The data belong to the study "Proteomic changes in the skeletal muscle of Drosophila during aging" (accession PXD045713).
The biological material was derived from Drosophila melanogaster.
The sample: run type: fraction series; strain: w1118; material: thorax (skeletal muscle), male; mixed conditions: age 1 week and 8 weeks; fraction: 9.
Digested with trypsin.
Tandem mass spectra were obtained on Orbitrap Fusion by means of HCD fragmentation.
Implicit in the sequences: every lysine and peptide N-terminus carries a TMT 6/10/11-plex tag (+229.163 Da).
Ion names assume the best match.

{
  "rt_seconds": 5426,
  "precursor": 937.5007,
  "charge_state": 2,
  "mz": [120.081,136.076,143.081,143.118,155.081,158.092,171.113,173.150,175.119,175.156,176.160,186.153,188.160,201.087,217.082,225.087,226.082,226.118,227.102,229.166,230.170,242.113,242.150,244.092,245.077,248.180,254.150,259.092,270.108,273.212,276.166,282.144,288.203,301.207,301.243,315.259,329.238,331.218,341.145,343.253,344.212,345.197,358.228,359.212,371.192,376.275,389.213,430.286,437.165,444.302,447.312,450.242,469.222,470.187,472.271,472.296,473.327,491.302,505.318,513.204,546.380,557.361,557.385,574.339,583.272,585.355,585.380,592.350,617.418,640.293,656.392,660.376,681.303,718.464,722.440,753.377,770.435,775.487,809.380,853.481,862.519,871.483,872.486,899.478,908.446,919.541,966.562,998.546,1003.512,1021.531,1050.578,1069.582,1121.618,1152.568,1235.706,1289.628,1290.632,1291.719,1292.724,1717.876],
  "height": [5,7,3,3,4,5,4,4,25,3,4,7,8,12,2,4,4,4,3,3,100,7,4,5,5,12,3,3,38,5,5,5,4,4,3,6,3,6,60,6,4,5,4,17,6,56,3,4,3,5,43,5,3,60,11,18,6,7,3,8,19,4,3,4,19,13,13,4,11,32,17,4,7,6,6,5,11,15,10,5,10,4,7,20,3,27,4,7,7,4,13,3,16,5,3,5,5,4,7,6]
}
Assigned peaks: [(136.076, "imm Y"), (158.092, "y1-NH3"), (175.119, "y1"), (230.170, "cleaved tag"), (276.166, "y2"), (331.218, "a1"), (359.212, "b1"), (444.302, "a2"), (472.296, "b2"), (557.385, "a3"), (585.380, "b3"), (722.440, "b4"), (809.380, "y7"), (853.481, "b5"), (908.446, "y8"), (966.562, "b6"), (1003.512, "y9-H2O"), (1021.531, "y9"), (1152.568, "y10"), (1289.628, "y11"), (1290.632, "y11 isotope")]
Ranking:
* ELIHMLVPGYSETR (fairly confident, 90%)
Chemical formula: C81[13C]4H137N20[15N]O24S | Calculated monoisotopic mass: 1872.9971 Da | Bonds covered: 9 of 13 | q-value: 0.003 | Protein's organism: Drosophila melanogaster | Neutral mass: 1872.987 Da